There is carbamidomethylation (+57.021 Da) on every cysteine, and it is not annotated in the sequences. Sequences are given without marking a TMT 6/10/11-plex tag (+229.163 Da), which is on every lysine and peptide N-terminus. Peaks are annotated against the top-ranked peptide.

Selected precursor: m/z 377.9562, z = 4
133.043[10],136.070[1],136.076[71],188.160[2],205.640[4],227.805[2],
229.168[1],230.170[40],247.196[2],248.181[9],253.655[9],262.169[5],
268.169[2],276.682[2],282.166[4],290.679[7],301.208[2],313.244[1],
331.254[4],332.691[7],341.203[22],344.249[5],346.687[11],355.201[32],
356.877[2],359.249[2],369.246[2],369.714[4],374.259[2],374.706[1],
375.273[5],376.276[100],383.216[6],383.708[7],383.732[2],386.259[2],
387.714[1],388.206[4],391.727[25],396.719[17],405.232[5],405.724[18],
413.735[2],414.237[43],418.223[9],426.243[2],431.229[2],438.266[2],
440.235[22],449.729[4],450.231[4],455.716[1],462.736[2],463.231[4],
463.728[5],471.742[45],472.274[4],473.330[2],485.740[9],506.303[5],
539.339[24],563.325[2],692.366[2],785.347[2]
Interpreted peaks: 376.28 is y1, 539.34 is y2, 262.17 is b2^2+, 290.68 is b3^2+, 355.20 is b4^2+, 405.72 is b5^2+, 485.74 is b6^2+, 359.25 is y1-NH3, 506.30 is b2-NH3, 253.66 is b2-NH3^2+, 563.33 is b3-NH3, 282.17 is b3-NH3^2+, 692.37 is b4-NH3, 346.69 is b4-NH3^2+, 396.72 is b5-H2O^2+, 133.04 is Imm-C(cam), 136.08 is Imm-Y, 230.17 is cleaved tag
Sequence: RHGETCYK
Confidence: 0.99
Close rivals: none
Modified residues: only the fixed ones; Chemical formula: C59[13C]8H107N17[15N]2O18S; Share of listed intensity explained: 56%; Cleavages seen: 6 of 7; Protein match: Lymphocyte antigen 75 (LY75, O60449); Neutral mass: 1507.796 Da

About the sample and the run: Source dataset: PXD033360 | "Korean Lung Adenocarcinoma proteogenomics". Species of origin: Homo sapiens. Recorded for this sample: material: lung tissue; clinical group: never-smoker lung adenocarcinoma without EGFR or ALK alteration; extract: tryptic peptides, high-pH reversed-phase fraction, global proteome; fraction: 12. The peptides result from digestion with trypsin. MS2 spectra: HCD, acquired on Q Exactive.